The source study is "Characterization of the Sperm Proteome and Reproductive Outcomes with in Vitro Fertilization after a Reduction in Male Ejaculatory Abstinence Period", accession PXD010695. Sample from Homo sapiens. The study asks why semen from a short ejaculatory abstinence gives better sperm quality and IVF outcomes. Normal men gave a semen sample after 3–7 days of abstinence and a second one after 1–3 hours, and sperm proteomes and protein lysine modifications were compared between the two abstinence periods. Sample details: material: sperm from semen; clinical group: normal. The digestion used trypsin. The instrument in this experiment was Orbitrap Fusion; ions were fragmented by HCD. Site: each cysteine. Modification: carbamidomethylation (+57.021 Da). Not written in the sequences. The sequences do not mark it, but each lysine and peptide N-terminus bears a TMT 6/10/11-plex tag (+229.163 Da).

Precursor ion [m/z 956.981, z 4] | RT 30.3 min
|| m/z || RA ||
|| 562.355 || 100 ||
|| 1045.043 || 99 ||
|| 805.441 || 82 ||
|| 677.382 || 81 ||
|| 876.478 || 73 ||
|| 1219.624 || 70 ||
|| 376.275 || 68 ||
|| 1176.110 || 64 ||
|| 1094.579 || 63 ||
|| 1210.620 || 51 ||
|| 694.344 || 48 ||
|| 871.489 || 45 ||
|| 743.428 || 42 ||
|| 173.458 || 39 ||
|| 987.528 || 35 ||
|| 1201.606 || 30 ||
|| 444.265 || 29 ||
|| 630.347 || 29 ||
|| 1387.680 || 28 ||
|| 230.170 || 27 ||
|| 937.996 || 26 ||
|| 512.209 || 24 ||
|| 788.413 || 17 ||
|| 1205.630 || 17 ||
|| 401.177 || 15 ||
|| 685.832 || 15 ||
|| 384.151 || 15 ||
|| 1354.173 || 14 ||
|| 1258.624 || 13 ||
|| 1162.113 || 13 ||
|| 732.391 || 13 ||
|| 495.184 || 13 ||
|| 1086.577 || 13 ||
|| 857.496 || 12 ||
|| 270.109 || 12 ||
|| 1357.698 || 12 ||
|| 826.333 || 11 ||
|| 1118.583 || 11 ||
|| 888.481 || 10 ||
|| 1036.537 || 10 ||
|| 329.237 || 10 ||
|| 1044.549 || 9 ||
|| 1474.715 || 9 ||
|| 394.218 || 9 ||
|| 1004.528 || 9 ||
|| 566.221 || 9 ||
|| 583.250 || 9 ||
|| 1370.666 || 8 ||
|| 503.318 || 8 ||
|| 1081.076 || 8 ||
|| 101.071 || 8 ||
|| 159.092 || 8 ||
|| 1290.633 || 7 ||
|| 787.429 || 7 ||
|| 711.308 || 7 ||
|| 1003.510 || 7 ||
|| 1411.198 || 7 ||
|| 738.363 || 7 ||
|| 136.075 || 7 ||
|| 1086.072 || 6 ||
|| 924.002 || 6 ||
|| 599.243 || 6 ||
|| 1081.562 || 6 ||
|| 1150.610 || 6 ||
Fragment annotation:
376.275 → y1 +K
562.355 → y2 +W
677.382 → y3 +D
805.441 → y4 +Q
876.478 → y5 +A
1004.528 → y6 +Q
1118.583 → y7 +N
1290.633 → y9 +GD
1387.680 → y10 +P
694.344 → y10^2
1474.715 → y11 +S
329.237 → b1 +V
444.265 → b2 +D
630.347 → b3 +W
743.428 → b4 +L
871.489 → b5 +Q
1086.577 → b7 +SQ
1201.606 → b8 +N(deam)
1258.624 → b9 +G
1357.698 → b10 +V
937.996 → b12^2 +CK
987.528 → b13^2 +V
1045.043 → b14^2 +D
1094.579 → b15^2 +V
1176.110 → b16^2 +Y
1219.624 → b17^2 +S
1354.173 → b20^2 +PGD
1411.198 → b21^2 +N
787.429 → y4-H2O
788.413 → y4-NH3
394.218 → y4-H2O^2
1370.666 → y10-NH3
685.832 → y10-NH3^2
1036.537 → b14-NH3^2
1086.072 → b15-NH3^2
1210.620 → b17-H2O^2
270.109 → int PGD
384.151 → int PGDN
512.209 → int PGDNQ
583.250 → int PGDNQA
732.391 → int CKVD
101.071 → Imm-Q
136.075 → Imm-Y
159.092 → Imm-W
230.170 → cleaved tag
Possible identities: {"VDWLQSQN(deam)GVCKVDVYSPGDNQAQDWK": 0.99}
Formula: C160[13C]12H261N40[15N]3O53S | Monoisotopic mass: 3823.9084 Da | Intensity explained: 87% | Cleavages seen: 23 of 26 | Protein: A-kinase anchor protein 3 (AKAP3, O75969) | Residues: 5-31 | Taxon: Homo sapiens | Precursor neutral mass: 3823.895 Da | Order not fixed by the main ion series: S6-Q7, C11-K12, G19-D20